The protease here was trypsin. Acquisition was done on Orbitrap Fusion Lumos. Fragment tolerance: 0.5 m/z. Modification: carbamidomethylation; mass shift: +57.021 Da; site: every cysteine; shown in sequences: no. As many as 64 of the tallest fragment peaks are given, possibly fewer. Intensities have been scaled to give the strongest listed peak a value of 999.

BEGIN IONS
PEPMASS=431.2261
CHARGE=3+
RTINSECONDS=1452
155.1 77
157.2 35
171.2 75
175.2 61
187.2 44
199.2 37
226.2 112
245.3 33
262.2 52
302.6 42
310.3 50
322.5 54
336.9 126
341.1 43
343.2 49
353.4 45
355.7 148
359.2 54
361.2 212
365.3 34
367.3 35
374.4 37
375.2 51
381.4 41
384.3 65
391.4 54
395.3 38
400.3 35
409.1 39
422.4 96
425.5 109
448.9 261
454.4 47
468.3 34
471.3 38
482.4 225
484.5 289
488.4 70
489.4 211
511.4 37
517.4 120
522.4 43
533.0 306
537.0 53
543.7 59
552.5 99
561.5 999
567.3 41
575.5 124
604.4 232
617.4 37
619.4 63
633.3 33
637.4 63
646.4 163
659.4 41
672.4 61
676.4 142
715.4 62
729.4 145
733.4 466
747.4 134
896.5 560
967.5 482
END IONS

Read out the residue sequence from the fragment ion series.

Precursor m/z = 431.2261, charge = 3+, neutral mass = 1290.656 Da.

y fragments, read from the C-terminus, starting with one water and one proton (19.018):
y1 175.2: +156.2 = R
y2 262.2: +87.0 = S
y3 361.2: +99.0 = V
y4 489.4: +128.2 = K/Q
y5 604.4: +115.0 = D
y6 733.4: +129.0 = E
y7 896.5: +163.1 = Y
y8 967.5: +71.0 = A
What is left from the last y ion to MH+: 324.2 = a gap that this step does not resolve

Reading, N- to C-terminus: [324.2 Da]AYED(K/Q)VSR (unresolved stretches are given as masses).

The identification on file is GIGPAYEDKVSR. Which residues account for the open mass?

The gap of 324.2 is GIGP, calculated 324.180.
Total: 1290.657 Da calculated, 1290.656 Da from the precursor.

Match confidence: 99%
Fragment ions:
b2: 171.2
y1: 175.2
y2: 262.2
y9+++: 355.7
y3: 361.2
y6++: 367.3
prec-H2O+++: 425.5
y7++: 448.9
y4-H2O: 471.3
y8++: 484.5
y4: 489.4
y9++: 533.0
y10-H2O++: 552.5
y10++: 561.5
y5: 604.4
y6-H2O: 715.4
y6: 733.4
y7: 896.5
y8: 967.5